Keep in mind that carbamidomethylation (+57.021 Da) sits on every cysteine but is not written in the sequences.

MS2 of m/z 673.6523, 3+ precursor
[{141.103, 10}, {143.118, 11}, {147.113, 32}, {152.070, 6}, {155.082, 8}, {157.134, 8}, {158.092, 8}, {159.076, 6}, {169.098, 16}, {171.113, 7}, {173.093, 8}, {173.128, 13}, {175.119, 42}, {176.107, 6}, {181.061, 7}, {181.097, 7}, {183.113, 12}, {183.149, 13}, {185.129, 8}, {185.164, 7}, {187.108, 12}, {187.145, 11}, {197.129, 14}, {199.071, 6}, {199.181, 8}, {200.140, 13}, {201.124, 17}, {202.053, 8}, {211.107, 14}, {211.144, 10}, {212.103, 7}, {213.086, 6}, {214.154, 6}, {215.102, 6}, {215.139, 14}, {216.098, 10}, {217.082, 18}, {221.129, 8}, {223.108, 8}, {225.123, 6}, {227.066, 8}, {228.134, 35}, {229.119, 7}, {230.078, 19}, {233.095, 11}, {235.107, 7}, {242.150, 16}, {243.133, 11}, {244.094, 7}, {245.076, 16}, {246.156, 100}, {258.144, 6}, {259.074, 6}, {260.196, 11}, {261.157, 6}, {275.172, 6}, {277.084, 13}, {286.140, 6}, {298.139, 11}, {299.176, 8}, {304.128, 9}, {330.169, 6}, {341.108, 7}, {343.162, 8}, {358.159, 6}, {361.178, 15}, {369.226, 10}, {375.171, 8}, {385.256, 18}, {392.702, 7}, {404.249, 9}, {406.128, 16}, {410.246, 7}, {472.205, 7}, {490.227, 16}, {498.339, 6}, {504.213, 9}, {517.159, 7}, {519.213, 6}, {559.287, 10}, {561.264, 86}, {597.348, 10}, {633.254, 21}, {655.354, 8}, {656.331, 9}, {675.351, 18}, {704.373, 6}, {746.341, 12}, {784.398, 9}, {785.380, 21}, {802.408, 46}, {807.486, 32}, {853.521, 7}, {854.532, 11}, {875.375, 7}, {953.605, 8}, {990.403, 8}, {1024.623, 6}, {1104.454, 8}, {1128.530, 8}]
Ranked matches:
- VQM(+15.99)EELEDNLQIAEDAR: confident
Precursor error: +4.4 ppm
Matched intensity: 43%
Cleavages seen: 14 of 16
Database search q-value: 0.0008
Source protein: Myosin-11 (nmy-1, Q20641)
Taxon: Caenorhabditis elegans
Measured neutral mass: 2017.935 Da
Residues whose order the peaks leave open: V1-Q2, Q11-I12
Peak annotations:
y1-NH3+	158.09
y1+	175.12
y3++	181.10
a2+	200.14
b2-NH3+	211.11
b2+	228.13
y2+	246.16
internal-DNL	343.16
internal-LED	358.16
y3+	361.18
b3+	375.17
y7-H2O++	392.70
internal-M(+15.99)EE	406.13
internal-LEDN	472.21
y4+	490.23
b4+	504.21
internal-M(+15.99)EEL	519.21
y5+	561.26
b5+	633.25
y6-H2O+	656.33
b6+	746.34
y7-H2O+	784.40
y7-NH3+	785.38
y7+	802.41
b7+	875.38
b8+	990.40
b9+	1104.45

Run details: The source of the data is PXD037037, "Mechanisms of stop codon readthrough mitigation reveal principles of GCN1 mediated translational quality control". Species in the dataset: Caenorhabditis elegans and Homo sapiens. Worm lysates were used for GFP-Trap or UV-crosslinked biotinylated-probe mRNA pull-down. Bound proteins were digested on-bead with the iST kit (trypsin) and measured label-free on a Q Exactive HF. Protein cleavage by trypsin. Instrument: Q Exactive HF (fragmentation by HCD).